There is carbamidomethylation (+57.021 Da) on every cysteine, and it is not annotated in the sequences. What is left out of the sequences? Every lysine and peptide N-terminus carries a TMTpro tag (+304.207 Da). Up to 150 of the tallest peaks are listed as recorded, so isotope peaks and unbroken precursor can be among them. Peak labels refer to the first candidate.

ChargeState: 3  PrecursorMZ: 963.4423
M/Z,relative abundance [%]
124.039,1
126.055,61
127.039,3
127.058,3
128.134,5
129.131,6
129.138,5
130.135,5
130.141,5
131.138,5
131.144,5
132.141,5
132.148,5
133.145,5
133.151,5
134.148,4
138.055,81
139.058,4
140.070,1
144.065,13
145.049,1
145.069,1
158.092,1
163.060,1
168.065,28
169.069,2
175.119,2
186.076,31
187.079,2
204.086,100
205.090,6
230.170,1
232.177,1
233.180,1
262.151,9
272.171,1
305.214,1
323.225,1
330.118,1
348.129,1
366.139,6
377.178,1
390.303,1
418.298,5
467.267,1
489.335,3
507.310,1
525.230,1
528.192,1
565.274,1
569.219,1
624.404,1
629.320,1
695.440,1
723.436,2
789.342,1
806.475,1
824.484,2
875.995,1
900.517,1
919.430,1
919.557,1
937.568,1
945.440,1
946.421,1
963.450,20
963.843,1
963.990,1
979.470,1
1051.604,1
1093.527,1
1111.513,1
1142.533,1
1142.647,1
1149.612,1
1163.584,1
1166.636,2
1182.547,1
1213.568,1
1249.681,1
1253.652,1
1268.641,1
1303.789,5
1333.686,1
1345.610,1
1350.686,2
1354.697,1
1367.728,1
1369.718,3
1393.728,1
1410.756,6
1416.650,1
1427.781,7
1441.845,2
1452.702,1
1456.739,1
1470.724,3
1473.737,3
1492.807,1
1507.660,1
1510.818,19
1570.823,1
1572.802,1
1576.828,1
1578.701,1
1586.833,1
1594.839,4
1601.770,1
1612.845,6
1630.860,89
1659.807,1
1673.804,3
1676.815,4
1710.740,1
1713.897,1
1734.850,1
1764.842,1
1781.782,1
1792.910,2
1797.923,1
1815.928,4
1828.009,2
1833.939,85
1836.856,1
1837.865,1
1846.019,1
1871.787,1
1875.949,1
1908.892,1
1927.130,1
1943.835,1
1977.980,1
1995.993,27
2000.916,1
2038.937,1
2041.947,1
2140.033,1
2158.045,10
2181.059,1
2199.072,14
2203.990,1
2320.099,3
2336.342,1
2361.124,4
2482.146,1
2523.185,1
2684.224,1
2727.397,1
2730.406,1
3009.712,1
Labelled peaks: 128.134 (tag reporter), 129.131 (tag reporter), 129.138 (tag reporter), 130.135 (tag reporter), 130.141 (tag reporter), 131.138 (tag reporter), 131.144 (tag reporter), 132.141 (tag reporter), 132.148 (tag reporter), 133.145 (tag reporter), 133.151 (tag reporter), 134.148 (tag reporter), 138.055 (HexNAc fragment oxonium), 139.058 (HexNAc fragment oxonium isotope), 144.065 (HexNAc fragment oxonium), 145.069 (HexNAc fragment oxonium isotope), 168.065 (HexNAc-2H2O oxonium), 169.069 (HexNAc-2H2O oxonium isotope), 175.119 (y(1)), 186.076 (HexNAc-H2O oxonium), 187.079 (HexNAc-H2O oxonium isotope), 204.086 (HexNAc oxonium), 205.090 (HexNAc oxonium isotope), 262.151 (y(2)), 305.214 (whole tag), 366.139 (HexHexNAc oxonium), 390.303 (a(1)), 418.298 (b(1)), 489.335 (b(2)), 695.440 (a(4)), 723.436 (b(4)), 824.484 (b(5)), 937.568 (b(6)), 1166.636 (b(8)), 1427.781 (Y0), 1630.860 (Y1), 1833.939 (Y2), 1995.993 (Y3), 2158.045 (Y4), 2320.099 (Y5)
Candidates, best first:
* LAYATIN(+1460.53)DSR [high, 90%]
Chemical formula: C112[13C]7H195N19[15N]2O60; Calculated mass: 2887.3029 Da; Protein: A-type potassium channel modulatory protein DPP6 (Dpp6, P46101); Location: 307-316; Organism: Rattus norvegicus; Precursor neutral mass: 2887.305 Da

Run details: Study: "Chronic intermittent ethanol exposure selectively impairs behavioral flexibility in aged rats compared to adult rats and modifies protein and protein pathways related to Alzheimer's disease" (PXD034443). The sample originates from Rattus norvegicus. Sample details: material: hippocampus; time: aged (70 weeks old at start); tmt mix: ethanol gavage and water gavage rats; fraction: 1. Proteins were proteolysed with trypsin. The peptides were measured on Q Exactive HF.